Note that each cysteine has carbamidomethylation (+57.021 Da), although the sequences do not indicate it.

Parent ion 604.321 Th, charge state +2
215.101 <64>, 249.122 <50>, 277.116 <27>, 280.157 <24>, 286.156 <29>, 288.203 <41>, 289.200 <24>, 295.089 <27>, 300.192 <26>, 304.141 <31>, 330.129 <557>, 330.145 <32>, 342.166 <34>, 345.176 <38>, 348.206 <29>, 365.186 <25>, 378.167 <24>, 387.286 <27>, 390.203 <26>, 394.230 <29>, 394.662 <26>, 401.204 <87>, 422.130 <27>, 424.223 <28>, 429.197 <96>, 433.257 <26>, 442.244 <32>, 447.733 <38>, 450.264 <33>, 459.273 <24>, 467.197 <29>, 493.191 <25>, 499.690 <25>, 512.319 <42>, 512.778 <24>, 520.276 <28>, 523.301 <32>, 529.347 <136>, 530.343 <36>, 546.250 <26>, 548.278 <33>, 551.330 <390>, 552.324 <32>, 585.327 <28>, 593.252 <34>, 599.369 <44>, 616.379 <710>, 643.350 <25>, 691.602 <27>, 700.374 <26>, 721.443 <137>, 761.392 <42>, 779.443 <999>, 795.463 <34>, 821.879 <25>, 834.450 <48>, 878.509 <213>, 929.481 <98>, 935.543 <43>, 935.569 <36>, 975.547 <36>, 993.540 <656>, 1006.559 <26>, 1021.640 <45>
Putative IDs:
- DVDVYSQILR (confidence 99%)
Elemental formula: C53H86N14O18 | Theoretical neutral mass: 1206.6245 Da | Bond coverage: 6 of 9 | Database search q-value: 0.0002 | Source protein: Nuclear pore complex protein Nup85 (NUP85, Q9BW27) | Organism: Homo sapiens
Interpreted peaks: 779.44 y6, 616.38 y5, 993.54 y8, 330.13 b3, 878.51 y7, 529.35 y4, 429.20 b4, 401.20 a4, 215.10 b2, 512.32 y4-17, 288.20 y2, 378.17 internal DVY

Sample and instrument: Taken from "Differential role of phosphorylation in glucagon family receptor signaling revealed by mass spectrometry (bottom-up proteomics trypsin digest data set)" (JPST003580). Sample: Homo sapiens. The sample: strain: FreeStyle 293-F; material: cells; treatment: biotinylated GCGR antagonist; dose: 1 µM; time: 10 min. The protease used was trypsin.